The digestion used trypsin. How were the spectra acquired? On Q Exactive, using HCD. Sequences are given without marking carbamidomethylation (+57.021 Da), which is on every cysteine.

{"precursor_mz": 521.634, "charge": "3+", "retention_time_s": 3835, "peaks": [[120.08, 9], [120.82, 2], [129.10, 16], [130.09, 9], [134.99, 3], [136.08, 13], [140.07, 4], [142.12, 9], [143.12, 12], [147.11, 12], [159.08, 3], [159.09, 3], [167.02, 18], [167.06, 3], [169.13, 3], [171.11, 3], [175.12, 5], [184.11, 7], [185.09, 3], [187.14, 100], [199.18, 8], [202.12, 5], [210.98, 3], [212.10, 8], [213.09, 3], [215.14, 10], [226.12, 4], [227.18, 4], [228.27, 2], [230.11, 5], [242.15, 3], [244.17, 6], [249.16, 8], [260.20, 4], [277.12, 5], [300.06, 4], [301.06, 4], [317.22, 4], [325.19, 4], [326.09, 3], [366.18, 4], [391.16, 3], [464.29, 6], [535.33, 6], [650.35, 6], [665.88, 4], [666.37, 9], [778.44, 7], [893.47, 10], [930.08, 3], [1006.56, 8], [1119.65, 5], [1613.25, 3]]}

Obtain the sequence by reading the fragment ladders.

Precursor record: m/z 521.634 | charge 3+ | neutral mass 1561.880 Da.

y series, reading in from the C-terminus, initial value water plus a proton (19.018):
y1 147.11: +128.09 = K
y2 260.20: +113.09 = L/I
y3 317.22: +57.02 = G
y4 464.29: +147.07 = F
y5 535.33: +71.04 = A
y6 650.35: +115.02 = D
y7 778.44: +128.09 = K
y8 893.47: +115.03 = D
y9 1006.56: +113.09 = L/I
y10 1119.65: +113.09 = L/I
The last y ion falls 443.24 short of MH+, which corresponds to a stretch of undetermined residues

Partial sequence: [gap 443.24]LLDKDAFGLK. Read L as L or I.

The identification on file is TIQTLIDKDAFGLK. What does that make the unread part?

443.24 Da is TIQT, whose residues add up to 443.238.
Total: 1561.872 Da calculated, 1561.880 Da from the precursor.

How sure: good
Assigned peaks: 147.11: y(1)+ +K | 260.20: y(2)+ +L | 317.22: y(3)+ +G | 464.29: y(4)+ +F | 535.33: y(5)+ +A | 650.35: y(6)+ +D | 778.44: y(7)+ +K | 893.47: y(8)+ +D | 1006.56: y(9)+ +I | 1119.65: y(10)+ +L | 215.14: b(2)+ +TI | 129.10: y(1)-H2O+ | 130.09: y(1)-NH3+ | 665.88: y(12)-H2O++ | 666.37: y(12)-NH3++ | 325.19: b(3)-H2O+ | 187.14: a(2)+ | 143.12: int. GL-CO | 171.11: int. GL | 199.18: int. LI-CO | 202.12: int. QT-CO | 212.10: int. QT-H2O | 227.18: int. LI | 230.11: int. QT | 242.15: int. IQ | 120.08: immonium F